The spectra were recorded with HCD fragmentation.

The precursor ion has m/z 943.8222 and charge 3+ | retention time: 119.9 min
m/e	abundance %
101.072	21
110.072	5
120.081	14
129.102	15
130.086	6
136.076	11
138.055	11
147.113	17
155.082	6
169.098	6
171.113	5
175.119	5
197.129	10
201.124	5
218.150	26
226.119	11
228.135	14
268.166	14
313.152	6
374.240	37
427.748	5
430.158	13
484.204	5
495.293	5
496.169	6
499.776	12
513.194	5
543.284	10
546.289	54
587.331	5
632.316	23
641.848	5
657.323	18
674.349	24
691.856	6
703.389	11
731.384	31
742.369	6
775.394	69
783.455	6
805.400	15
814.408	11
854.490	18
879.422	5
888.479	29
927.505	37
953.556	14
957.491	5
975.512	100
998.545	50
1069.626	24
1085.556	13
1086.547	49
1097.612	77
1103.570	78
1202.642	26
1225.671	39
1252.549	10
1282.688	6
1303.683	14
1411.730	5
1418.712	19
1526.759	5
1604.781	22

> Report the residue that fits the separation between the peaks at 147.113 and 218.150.
Difference 71.037, in line with alanine (A) (residue mass 71.037).

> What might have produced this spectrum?
GSPAYRVPVAVQGEDTVQSLTQGDGVAK
Estimated confidence: 99%
Next best: none close

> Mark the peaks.
- 101.072: imm(Q)
- 129.102: y1-H2O
- 130.086: y1-NH3
- 136.076: imm(Y)
- 147.113: y1
- 169.098: internal-PA
- 171.113: internal-VA
- 197.129: internal-VP
- 201.124: y2-NH3
- 218.150: y2
- 228.135: internal-VQ
- 268.166: internal-PVA
- 313.152: b4
- 374.240: y4
- 430.158: internal-QGED
- 495.293: internal-PVAVQ
- 499.776: b10²⁺
- 543.284: y11-H2O²⁺
- 546.289: y6
- 587.331: internal-PAYRV
- 632.316: b6
- 641.848: b13²⁺
- 657.323: y7-NH3
- 674.349: y7
- 703.389: a7
- 731.384: b7
- 775.394: y8
- 805.400: b16-H2O²⁺
- 814.408: b16²⁺
- 888.479: y9
- 927.505: b9
- 975.512: y10
- 998.545: b10
- 1085.556: y11-H2O
- 1086.547: y11-NH3
- 1097.612: b11
- 1103.570: y11
- 1202.642: y12
- 1225.671: b12
- 1282.688: b13
- 1303.683: y13
- 1411.730: b14
- 1418.712: y14
- 1526.759: b15
- 1604.781: y16

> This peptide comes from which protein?
Complement C3 (C3, P01024), residues 381 to 408.